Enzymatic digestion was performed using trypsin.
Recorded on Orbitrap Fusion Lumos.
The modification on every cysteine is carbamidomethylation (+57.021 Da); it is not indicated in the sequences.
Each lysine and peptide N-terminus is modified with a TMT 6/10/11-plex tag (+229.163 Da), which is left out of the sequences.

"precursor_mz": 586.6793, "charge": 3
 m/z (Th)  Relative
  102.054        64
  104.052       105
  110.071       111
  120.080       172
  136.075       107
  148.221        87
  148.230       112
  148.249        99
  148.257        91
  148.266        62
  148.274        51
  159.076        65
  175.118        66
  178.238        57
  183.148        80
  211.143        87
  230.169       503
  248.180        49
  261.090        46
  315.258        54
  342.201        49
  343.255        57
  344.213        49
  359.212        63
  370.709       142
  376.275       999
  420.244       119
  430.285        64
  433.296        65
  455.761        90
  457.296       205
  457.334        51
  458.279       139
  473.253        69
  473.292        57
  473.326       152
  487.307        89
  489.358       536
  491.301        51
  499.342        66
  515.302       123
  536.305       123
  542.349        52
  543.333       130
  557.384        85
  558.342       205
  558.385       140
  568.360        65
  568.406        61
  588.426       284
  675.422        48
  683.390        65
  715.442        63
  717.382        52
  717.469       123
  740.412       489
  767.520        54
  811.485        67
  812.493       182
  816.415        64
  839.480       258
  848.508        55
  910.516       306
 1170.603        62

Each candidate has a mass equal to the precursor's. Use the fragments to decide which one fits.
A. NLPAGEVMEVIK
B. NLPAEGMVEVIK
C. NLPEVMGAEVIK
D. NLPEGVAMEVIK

The peptide is NLPEGVAMEVIK (D). Matching b and y ions: 9 for A, 7 for B, 8 for C and 12 for D.

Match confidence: confident
Fragment ions: 376.275 = y1, 489.358 = y2, 230.169 = intact tag, 740.412 = b5, 910.516 = b7, 588.426 = y3, 839.480 = b6, 457.296 = b2, 717.469 = y4, 104.052 = imm(M), 211.143 = internal LP, 183.148 = internal LP-CO, 811.485 = a6, 683.390 = b4, 102.054 = imm(E), 1170.603 = b9, 848.508 = y5, 342.201 = internal EVI, 344.213 = b1, 261.090 = internal ME